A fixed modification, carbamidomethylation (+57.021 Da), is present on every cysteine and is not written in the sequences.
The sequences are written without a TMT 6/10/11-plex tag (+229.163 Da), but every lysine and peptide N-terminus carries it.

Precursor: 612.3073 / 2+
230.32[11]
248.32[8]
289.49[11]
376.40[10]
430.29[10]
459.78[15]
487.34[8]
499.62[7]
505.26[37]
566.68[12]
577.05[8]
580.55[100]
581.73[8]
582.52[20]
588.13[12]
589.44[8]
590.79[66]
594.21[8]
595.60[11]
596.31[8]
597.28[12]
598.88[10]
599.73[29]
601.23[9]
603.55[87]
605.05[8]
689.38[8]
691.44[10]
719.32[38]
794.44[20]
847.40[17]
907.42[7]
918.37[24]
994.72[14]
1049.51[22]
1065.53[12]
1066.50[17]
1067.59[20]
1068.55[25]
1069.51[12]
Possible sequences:
  SLCEQAMR 99%
Elemental formula: C46[13C]4H87N14[15N]O16S2
Theoretical neutral mass: 1222.6001 Da
Backbone bonds with an ion: 6 of 7
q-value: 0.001
Organism: Paratrimastix pyriformis
Stretches of unproven order: C3-E4
Matched peaks: 430.29 = b2, 505.26 = y4, 603.55 = precursor-H2O²⁺, 719.32 = b4, 794.44 = y6, 847.40 = b5, 907.42 = y7, 918.37 = b6, 1049.51 = b7

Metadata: Taxonomy: Paratrimastix pyriformis. Sample details: material: cells; tmt channels: differential centrifugation subcellular fractions (LOPIT). The peptides result from digestion with trypsin. MS instrument: Orbitrap Fusion | fragmentation: CID. Expect fragment mass errors of up to 0.5 m/z.